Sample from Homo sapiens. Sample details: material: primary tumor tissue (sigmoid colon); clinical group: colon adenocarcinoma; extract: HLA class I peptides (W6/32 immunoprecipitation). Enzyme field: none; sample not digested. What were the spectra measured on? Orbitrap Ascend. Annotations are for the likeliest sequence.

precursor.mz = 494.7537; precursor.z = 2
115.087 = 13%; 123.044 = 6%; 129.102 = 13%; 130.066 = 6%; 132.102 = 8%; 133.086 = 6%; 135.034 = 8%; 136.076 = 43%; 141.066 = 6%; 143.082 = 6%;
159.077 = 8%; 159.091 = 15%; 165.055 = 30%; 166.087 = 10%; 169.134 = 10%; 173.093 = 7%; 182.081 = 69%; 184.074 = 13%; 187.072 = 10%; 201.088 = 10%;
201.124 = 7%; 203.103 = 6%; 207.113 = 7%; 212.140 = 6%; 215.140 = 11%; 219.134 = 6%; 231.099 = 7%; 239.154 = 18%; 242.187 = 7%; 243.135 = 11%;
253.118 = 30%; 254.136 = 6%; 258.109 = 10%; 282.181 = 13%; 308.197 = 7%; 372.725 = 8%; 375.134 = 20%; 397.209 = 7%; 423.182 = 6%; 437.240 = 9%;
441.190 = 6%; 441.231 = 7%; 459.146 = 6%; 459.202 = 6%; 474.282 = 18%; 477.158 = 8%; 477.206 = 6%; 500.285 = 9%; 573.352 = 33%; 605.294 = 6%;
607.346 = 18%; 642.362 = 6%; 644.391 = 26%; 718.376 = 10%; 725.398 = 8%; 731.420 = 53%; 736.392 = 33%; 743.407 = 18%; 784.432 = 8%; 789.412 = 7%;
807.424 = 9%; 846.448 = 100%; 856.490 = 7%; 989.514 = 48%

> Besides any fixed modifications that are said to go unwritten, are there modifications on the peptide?
None.

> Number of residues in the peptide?
A total of 9 residues.

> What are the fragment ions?
182.08 [y1]; 136.08 [immonium Y]; 736.39 [b7]; 253.12 [y2]; 607.35 [b6]; 215.14 [a2]; 243.14 [b2]; 718.38 [b7-H2O]; 437.24 [internal PPLE]; 807.42 [b8]; 308.20 [internal PPL]; 789.41 [b8-H2O]; 397.21 [b4]

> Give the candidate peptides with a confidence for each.
LEGPPLEAY - almost certain, 99%
Apparently also in the isolation window: AADSAVRLW [z=2] - 143.08 [b2]; 258.11 [b3]; 474.28 [y3]; 573.35 [y4]; 644.39 [y5]; 731.42 [y6]; 784.43 [b8]; 846.45 [y7]